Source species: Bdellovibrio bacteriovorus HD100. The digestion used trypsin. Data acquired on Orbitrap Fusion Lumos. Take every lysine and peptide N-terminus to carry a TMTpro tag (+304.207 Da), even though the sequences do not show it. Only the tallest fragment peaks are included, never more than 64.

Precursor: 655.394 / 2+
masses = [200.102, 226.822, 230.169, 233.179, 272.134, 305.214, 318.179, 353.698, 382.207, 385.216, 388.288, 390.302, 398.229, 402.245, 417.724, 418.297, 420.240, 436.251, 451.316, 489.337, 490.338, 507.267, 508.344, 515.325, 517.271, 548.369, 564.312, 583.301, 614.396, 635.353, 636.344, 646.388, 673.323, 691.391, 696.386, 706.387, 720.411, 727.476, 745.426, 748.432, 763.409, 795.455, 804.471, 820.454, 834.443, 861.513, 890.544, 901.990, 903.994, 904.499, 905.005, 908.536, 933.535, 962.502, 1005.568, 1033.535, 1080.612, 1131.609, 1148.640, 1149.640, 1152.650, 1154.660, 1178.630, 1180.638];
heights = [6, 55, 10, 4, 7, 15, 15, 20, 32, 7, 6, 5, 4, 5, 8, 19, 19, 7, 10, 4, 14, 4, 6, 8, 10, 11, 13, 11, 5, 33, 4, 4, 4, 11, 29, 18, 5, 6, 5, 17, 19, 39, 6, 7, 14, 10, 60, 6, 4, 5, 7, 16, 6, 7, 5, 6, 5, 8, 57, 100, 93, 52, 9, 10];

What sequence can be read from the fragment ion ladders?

Taking the precursor at m/z 655.394 with its charge of 2+, we get a neutral mass of 1308.773 Da.

y series read C-terminus first; origin at water plus a proton (19.018):
y? 402.245: +383.227 = an unread stretch
y? 515.325: +113.080 = L/I
y? 614.396: +99.071 = V
y? 727.476: +113.080 = L/I
y? 890.544: +163.068 = Y
From the end of the y ladder to the whole peptide (MH+): 419.24 = D with the terminal +304.21

Stepping through the b ions from the N-terminus, beginning from a proton (1.007):
b1 420.240: +419.233 = D with the terminal +304.21
b2 583.301: +163.061 = Y
b3 696.386: +113.085 = L/I
b4 795.455: +99.069 = V
b5 908.536: +113.081 = L/I
(MH+ - H2O) less the final b ion: 383.23 = an unread stretch

Sequence with mass gaps: DYLVL<gap 383.227>. Mass does not tell L from I, so L stands for either.

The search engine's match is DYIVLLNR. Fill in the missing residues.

383.227: LNR, 383.228 by calculation
Total: 1308.773 Da calculated, 1308.773 Da from the precursor.

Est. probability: 99%
Peak labels: 272.13 (y2-NH3), 305.21 (tag ion), 385.22 (y3-NH3), 402.25 (y3), 420.24 (b1), 515.33 (y4), 583.30 (b2), 614.40 (y5), 646.39 (precursor-H2O++), 696.39 (b3), 727.48 (y6), 795.46 (b4), 890.54 (y7), 908.54 (b5)